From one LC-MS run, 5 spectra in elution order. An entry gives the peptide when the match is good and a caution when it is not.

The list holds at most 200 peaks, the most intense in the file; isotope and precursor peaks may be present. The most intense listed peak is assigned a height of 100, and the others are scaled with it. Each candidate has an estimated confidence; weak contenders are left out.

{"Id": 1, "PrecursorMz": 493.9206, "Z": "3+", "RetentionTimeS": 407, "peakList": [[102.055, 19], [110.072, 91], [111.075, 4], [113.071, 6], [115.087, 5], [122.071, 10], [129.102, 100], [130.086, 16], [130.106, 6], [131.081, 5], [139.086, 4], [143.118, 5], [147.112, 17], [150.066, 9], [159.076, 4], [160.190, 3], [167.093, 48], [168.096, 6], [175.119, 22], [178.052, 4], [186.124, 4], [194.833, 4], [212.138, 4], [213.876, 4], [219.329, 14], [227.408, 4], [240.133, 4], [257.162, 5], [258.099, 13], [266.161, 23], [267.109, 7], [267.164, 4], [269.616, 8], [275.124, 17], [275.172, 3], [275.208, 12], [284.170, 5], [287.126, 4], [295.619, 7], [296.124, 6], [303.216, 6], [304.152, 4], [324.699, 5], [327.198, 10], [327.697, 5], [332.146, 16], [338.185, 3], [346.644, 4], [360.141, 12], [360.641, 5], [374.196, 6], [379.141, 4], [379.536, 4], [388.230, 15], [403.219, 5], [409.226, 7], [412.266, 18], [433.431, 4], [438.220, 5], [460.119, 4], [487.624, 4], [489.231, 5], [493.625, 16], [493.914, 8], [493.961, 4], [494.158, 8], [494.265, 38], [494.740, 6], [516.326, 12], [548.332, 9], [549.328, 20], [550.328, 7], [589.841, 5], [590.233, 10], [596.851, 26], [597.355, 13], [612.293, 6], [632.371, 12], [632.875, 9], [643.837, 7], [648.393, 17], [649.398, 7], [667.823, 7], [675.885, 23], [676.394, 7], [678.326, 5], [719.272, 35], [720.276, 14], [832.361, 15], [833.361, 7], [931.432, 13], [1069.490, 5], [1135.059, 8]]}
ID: (+57.02)-HHEEEIVHHKK, less likely, 25%; or HHEE(+57.02)EIVHHKK, less likely, 25%; or HHE(+57.02)EEIVHHKK, less likely, 15%; or anything else, less likely, 35%
Same sequence; the site is what is uncertain.
Precursor neutral mass: 1478.740 Da
Explained peaks for the first candidate: 102.06 -> Imm-E; 110.07 -> Imm-H; 111.08 -> Imm-H isotope; 129.10 -> y1-H2O; 130.09 -> y1-NH3; 130.11 -> y1-H2O isotope; 147.11 -> y1; 167.09 -> a1; 168.10 -> a1 isotope; 266.16 -> int. HK; 267.11 -> int. HE; 267.16 -> int. HK isotope; 275.12 -> int. HH; 275.21 -> y2; 295.62 -> b4++; 304.15 -> a2; 324.70 -> y5++; 332.15 -> b2; 360.14 -> b5++; 360.64 -> b5++ isotope; 374.20 -> int. VHH; 403.22 -> int. HHK; 412.27 -> y3; 549.33 -> y4; 550.33 -> y4 isotope; 590.23 -> b4; 648.39 -> y5; 649.40 -> y5 isotope; 719.27 -> b5; 720.28 -> b5 isotope; 832.36 -> b6; 833.36 -> b6 isotope; 931.43 -> b7

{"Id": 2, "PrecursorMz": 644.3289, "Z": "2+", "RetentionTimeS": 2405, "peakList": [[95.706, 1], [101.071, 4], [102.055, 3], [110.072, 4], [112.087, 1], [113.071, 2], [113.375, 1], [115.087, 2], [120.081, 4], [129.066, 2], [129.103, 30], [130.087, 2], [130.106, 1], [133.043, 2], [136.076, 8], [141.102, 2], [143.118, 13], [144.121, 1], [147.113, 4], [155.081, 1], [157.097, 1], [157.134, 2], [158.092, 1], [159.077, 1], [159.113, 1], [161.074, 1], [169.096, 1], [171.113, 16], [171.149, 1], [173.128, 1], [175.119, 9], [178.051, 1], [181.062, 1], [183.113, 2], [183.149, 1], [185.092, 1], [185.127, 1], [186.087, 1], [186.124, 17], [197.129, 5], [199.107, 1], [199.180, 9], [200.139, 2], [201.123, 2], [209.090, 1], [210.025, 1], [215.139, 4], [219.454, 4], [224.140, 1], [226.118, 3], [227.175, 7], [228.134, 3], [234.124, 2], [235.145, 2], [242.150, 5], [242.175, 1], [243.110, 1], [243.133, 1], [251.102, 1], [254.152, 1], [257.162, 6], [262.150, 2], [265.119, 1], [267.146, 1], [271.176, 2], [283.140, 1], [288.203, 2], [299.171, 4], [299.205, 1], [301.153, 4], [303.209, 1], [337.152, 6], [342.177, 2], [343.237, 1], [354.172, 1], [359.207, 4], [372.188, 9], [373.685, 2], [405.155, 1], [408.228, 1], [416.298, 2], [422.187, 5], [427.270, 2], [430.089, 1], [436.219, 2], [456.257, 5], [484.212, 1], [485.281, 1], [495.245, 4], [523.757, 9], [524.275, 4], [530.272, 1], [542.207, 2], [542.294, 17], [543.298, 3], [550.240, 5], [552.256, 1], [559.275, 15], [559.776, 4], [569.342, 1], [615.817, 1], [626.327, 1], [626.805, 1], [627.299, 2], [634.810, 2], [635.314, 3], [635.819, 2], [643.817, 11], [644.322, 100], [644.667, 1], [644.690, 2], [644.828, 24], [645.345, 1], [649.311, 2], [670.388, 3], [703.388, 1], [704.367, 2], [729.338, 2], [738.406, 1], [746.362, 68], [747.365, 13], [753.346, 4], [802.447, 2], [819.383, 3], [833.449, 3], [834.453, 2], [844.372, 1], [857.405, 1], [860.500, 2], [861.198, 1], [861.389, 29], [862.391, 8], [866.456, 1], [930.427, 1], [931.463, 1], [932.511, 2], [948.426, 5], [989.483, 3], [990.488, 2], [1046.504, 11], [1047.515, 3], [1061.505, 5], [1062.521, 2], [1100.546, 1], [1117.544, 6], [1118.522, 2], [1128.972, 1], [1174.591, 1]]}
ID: GLAGKDPVQC(+57.02)SR, almost certain, 99%
Backbone bonds with an ion: 10 of 11
Protein match: Parkinson disease protein 7 (PARK7, Q99497)
Precursor neutral mass: 1286.643 Da
Explained peaks: 101.07 -> Imm-Q; 112.09 -> Imm-R-NH3; 129.07 -> int. AG; 133.04 -> Imm-C(cam); 143.12 -> a2; 144.12 -> a2 isotope; 157.13 -> int. LA-CO; 158.09 -> y1-NH3; 171.11 -> b2; 175.12 -> y1; 185.13 -> int. LA; 186.12 -> int. GK; 197.13 -> int. PV; 200.14 -> int. VQ-CO; 224.14 -> b3-H2O; 228.13 -> int. VQ; 242.15 -> b3; 257.16 -> int. AGK; 262.15 -> y2; 271.18 -> a4; 299.17 -> b4; 301.15 -> int. GKD; 372.19 -> int. AGKD; 373.69 -> y6++; 405.16 -> y3-NH3; 427.27 -> b5; 495.25 -> y8++; 523.76 -> y9++; 542.29 -> b6; 543.30 -> b6 isotope; 550.24 -> y4; 559.28 -> y10++; 559.78 -> y10++ isotope; 615.82 -> y11++; 649.31 -> y5; 729.34 -> y6-NH3; 746.36 -> y6; 747.37 -> y6 isotope; 861.39 -> y7; 862.39 -> y7 isotope; 989.48 -> y8; 990.49 -> y8 isotope; 1046.50 -> y9; 1047.52 -> y9 isotope; 1117.54 -> y10

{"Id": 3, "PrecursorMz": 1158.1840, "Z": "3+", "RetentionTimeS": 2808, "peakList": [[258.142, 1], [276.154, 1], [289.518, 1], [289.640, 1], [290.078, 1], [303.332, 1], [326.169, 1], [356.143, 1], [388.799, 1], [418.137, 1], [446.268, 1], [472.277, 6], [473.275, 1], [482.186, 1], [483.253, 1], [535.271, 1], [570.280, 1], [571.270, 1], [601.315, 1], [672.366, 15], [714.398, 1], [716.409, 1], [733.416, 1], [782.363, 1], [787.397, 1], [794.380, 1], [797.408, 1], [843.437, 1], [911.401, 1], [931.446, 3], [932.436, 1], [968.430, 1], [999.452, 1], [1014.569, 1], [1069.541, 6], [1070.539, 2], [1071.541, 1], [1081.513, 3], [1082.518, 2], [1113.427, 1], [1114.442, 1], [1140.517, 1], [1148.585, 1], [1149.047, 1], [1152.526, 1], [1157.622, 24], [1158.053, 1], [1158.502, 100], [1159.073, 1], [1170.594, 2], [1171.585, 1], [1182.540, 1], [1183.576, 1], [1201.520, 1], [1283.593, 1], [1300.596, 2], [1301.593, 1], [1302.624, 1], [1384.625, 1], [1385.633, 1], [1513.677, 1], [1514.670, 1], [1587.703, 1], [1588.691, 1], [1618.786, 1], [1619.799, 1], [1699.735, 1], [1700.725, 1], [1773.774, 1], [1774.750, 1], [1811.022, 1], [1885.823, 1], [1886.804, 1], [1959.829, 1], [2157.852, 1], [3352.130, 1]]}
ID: KGPAESPDEGITTTEGEGEC(+57.02)EQTPEELEPVEK, almost certain, 99%
Backbone bonds with an ion: 19 of 31
Protein match: Microtubule-associated protein 1B (MAP1B, P46821)
Precursor neutral mass: 3471.530 Da
Explained peaks: 258.14 -> y2-H2O; 276.15 -> y2; 290.08 -> int. EC(+57.02); 326.17 -> int. EPV; 356.14 -> int. PEE; 418.14 -> int. C(+57.02)EQ; 472.28 -> y4; 483.25 -> b5; 535.27 -> y9++; 570.28 -> b6; 601.32 -> y5; 714.40 -> y6; 782.36 -> b8; 843.44 -> y7; 911.40 -> b9; 968.43 -> b10; 1069.54 -> y9; 1070.54 -> y9 isotope; 1071.54 -> y9 2nd isotope; 1081.51 -> b11; 1082.52 -> b11 isotope; 1152.53 -> precursor-NH3+++; 1170.59 -> y10; 1182.54 -> b12; 1283.59 -> b13; 1384.63 -> b14; 1385.63 -> b14 isotope; 1513.68 -> b15; 1514.67 -> b15 isotope; 1587.70 -> y13; 1699.74 -> b17; 1700.73 -> b17 isotope; 1773.77 -> y15; 1885.82 -> b19; 1959.83 -> y17; 2157.85 -> b21-NH3

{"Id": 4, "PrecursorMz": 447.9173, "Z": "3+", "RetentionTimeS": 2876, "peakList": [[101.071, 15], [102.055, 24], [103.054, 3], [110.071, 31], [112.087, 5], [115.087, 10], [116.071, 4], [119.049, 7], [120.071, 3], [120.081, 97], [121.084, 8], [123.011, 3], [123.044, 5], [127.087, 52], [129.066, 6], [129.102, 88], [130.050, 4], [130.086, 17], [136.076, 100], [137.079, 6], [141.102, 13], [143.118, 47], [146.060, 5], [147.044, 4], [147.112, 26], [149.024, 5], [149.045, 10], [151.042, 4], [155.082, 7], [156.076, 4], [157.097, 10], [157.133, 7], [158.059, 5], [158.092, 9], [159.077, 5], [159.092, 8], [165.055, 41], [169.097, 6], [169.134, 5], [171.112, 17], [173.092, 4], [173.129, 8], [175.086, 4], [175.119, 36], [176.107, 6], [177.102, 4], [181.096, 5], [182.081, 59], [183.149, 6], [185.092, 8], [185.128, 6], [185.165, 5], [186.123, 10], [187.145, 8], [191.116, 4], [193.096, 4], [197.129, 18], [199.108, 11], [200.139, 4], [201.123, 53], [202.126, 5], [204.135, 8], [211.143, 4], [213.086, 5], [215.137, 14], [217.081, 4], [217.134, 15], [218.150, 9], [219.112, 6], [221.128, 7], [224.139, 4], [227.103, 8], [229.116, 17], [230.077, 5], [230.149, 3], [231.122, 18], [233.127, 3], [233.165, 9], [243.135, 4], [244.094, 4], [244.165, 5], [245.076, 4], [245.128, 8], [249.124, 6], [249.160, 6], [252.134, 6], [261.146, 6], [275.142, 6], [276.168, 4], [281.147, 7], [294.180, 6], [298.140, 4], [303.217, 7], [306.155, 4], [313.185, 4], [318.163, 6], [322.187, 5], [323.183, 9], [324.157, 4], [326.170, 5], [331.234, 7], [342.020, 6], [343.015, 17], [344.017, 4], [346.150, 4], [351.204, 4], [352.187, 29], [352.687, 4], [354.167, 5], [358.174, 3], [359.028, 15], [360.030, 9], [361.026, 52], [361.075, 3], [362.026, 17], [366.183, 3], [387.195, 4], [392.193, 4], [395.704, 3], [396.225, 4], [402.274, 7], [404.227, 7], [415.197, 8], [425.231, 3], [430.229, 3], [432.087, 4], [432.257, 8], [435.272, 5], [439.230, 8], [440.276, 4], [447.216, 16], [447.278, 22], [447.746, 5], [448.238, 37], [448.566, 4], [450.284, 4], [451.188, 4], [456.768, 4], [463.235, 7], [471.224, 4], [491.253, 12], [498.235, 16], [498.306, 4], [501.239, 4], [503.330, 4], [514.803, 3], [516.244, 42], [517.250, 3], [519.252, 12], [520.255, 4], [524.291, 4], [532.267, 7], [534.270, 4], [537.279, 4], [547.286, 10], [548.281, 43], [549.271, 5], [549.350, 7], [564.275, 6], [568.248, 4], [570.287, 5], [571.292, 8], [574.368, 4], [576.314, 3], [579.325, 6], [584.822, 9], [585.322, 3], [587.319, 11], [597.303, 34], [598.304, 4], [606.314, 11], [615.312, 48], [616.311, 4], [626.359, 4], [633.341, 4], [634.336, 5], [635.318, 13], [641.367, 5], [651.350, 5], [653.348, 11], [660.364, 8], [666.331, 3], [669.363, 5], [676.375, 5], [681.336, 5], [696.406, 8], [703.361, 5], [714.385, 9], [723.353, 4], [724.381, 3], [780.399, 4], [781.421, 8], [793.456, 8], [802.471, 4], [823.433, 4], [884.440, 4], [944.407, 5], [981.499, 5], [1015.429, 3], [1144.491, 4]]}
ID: (+57.02)-KHPEPFFALAK, less likely, 35%; or K(+57.02)HPEPFFALAK, less likely, 30%; or KH(+57.02)PEPFFALAK, less likely, 5%; or anything else, less likely, 30%
Same sequence; the site is what is uncertain.
Precursor neutral mass: 1340.730 Da
Explained peaks for the first candidate: 102.06 -> Imm-E; 110.07 -> Imm-H; 120.08 -> Imm-F; 121.08 -> Imm-F isotope; 129.10 -> y1-H2O; 130.09 -> y1-NH3; 147.11 -> y1; 186.12 -> b1; 200.14 -> y2-H2O; 201.12 -> y2-NH3; 202.13 -> y2-NH3 isotope; 218.15 -> y2; 275.14 -> b4++; 306.16 -> b2-NH3; 323.18 -> b2; 331.23 -> y3; 402.27 -> y4; 696.41 -> y6; 793.46 -> y7

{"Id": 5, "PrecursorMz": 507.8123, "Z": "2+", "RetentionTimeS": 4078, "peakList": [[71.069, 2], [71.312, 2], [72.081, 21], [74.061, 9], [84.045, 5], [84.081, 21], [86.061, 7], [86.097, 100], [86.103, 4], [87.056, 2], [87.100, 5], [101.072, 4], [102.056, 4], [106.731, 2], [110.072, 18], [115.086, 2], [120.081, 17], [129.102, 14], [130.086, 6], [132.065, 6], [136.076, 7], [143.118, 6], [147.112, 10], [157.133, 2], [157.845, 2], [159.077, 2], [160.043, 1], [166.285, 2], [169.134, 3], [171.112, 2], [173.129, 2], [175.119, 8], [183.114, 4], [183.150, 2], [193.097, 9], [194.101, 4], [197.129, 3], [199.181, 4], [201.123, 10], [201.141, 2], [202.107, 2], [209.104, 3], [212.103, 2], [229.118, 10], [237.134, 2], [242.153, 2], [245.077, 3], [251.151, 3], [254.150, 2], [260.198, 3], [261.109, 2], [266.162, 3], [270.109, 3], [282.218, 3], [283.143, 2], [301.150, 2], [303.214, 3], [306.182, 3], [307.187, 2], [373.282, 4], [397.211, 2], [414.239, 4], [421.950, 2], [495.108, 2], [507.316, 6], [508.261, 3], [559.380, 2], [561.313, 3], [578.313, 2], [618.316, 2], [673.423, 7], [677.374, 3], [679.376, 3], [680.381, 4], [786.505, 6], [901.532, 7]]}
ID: LDLNSVLLK, almost certain, 99%
Backbone bonds with an ion: 7 of 8
Protein match: Ribonuclease T2 (RNASET2, O00584)
Precursor neutral mass: 1013.610 Da
Explained peaks: 72.08 -> Imm-V; 84.08 -> Imm-K-NH3; 86.10 -> Imm-L/I; 87.06 -> Imm-N; 87.10 -> Imm-L/I isotope; 129.10 -> y1-H2O; 130.09 -> y1-NH3; 147.11 -> y1; 201.12 -> a2; 229.12 -> b2; 260.20 -> y2; 301.15 -> int. NSV; 373.28 -> y3; 559.38 -> y5; 673.42 -> y6; 786.51 -> y7; 901.53 -> y8

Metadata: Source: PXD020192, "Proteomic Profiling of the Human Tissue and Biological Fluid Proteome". Sample from Homo sapiens. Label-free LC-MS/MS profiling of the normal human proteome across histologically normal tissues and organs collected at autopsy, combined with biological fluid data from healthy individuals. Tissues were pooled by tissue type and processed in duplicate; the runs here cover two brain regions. Sample conditions: material: medulla oblongata; clinical group: normal. The proteins had been digested by trypsin. Fragmentation was carried out by HCD, with Q Exactive HF as the instrument.